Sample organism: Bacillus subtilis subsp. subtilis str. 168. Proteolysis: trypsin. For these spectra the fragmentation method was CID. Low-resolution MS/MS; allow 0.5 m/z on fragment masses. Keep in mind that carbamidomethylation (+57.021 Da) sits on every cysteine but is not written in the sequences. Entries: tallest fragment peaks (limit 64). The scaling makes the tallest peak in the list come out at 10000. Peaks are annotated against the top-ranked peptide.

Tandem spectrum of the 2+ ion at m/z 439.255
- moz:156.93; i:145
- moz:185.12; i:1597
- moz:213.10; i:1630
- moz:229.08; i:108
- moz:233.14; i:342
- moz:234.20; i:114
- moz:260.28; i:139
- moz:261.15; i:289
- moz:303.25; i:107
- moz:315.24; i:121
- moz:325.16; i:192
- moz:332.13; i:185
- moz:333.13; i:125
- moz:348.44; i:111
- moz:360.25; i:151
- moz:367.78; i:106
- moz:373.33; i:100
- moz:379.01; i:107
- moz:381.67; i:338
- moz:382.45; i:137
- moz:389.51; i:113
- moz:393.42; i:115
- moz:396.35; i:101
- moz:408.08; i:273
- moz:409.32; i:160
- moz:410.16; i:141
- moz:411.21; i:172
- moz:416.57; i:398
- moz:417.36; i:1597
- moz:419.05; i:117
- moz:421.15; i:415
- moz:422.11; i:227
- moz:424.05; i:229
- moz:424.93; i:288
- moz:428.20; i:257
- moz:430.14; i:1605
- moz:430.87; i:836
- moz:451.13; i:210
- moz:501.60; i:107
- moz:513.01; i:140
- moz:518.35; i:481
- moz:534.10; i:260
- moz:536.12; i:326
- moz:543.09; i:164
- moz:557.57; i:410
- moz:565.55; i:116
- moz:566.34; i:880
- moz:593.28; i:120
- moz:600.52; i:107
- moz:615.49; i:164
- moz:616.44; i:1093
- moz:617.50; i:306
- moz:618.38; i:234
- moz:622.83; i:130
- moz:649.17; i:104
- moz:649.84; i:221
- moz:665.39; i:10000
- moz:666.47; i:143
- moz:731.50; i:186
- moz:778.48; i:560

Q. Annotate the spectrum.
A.
- 518.35: y4
- 665.39: y5 +F
- 778.48: y6 +L
- 213.10: b2 +VL
- 618.38: b5 +FEE
- 185.12: a2
- 430.14: prec-H2O(2+)
- 666.47: y5 isotope

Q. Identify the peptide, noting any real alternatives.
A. VLFEELK
Match probability: 99%

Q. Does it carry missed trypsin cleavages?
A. No.

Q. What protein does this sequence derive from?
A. D-alanine--D-alanyl carrier protein ligase (dltA, P39581), residues 225 to 231.

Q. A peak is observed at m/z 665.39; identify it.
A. The identity of the m/z 665.39 peak is y5: the last 5 residues (FEELK), charge 1+.

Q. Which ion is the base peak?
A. Ion y5 is the peak at m/z 665.39: the last 5 residues (FEELK), charge 1+.